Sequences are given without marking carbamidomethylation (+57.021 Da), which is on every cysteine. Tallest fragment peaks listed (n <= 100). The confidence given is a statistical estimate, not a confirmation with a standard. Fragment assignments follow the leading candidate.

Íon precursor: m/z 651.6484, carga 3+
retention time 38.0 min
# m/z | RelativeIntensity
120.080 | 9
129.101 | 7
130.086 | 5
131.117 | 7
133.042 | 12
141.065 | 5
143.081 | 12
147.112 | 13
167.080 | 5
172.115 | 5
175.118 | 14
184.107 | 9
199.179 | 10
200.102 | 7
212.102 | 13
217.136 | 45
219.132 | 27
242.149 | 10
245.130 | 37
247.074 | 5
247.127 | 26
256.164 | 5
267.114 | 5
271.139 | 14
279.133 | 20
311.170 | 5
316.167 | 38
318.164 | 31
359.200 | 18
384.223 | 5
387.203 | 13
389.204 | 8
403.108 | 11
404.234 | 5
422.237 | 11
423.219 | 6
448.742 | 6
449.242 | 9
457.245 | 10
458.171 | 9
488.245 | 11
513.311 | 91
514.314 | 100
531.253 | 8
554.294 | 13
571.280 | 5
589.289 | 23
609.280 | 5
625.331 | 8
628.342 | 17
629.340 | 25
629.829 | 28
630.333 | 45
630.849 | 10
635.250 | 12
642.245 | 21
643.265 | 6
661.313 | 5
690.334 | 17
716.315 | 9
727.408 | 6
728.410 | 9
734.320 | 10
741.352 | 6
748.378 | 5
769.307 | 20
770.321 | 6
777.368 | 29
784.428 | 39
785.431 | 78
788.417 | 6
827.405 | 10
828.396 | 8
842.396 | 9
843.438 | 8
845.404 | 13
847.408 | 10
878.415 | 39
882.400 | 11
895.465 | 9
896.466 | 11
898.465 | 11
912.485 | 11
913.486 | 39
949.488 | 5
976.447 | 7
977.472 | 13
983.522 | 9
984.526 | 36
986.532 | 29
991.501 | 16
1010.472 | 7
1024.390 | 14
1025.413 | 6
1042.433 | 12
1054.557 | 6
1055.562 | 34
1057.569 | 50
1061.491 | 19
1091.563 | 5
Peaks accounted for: 133.04 imm C(cam), 175.12 y1, 199.18 a2, 359.20 y3, 387.20 b3, 488.25 y4, 571.28 y5-H2O, 589.29 y5, 690.33 y6, 777.37 y7, 827.41 b7-H2O, 828.40 b7-NH3, 845.40 b7, 878.42 y8, 976.45 b8, 977.47 y9
Possible identities:
1) LLCGK[+43.0058]ETMVTSTTEPSR [0.35]
Precursor neutral mass: 1951.923 Da

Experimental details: The sample material stems from Homo sapiens. Conditions of this sample: material: colon biopsy tissue; clinical group: severe ulcerative colitis; treatment: none (no infliximab history). The sample was digested using trypsin. Tandem mass spectra were obtained on Orbitrap Exploris 480 by means of HCD fragmentation.